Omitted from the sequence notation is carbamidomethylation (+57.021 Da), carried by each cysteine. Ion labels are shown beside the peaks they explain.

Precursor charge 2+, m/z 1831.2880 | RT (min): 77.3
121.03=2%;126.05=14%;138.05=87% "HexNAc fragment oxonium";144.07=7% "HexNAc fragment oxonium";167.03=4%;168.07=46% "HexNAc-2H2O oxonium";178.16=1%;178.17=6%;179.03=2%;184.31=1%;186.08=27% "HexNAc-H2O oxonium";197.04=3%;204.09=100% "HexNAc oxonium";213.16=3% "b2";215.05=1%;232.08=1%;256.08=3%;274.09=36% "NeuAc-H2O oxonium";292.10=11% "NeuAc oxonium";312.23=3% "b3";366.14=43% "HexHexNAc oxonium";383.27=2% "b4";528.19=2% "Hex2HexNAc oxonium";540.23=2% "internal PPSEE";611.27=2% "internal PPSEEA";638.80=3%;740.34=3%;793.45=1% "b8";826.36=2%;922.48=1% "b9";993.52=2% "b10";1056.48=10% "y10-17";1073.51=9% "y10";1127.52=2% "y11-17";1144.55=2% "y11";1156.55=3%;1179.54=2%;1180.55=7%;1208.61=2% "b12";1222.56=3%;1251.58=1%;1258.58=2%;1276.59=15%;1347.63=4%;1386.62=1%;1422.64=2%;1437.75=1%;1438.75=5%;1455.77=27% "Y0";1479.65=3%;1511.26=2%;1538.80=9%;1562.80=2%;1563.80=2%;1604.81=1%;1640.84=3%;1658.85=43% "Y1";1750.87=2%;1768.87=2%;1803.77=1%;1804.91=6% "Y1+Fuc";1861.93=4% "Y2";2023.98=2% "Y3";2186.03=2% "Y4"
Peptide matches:
- VLVAPPSEEANTTK carrying about 2206 Da of N-glycan of unsettled composition (confidence 90%)
Neutral mass: 3660.561 Da

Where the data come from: Experimental condition: organism: Mus musculus; material: brain; treatment: untreated; extract: C18 desalting, MAX then HILIC glycopeptide enrichment. For digestion, trypsin was used. The measurements used Orbitrap Fusion Lumos as the mass spectrometer and HCD for fragmentation.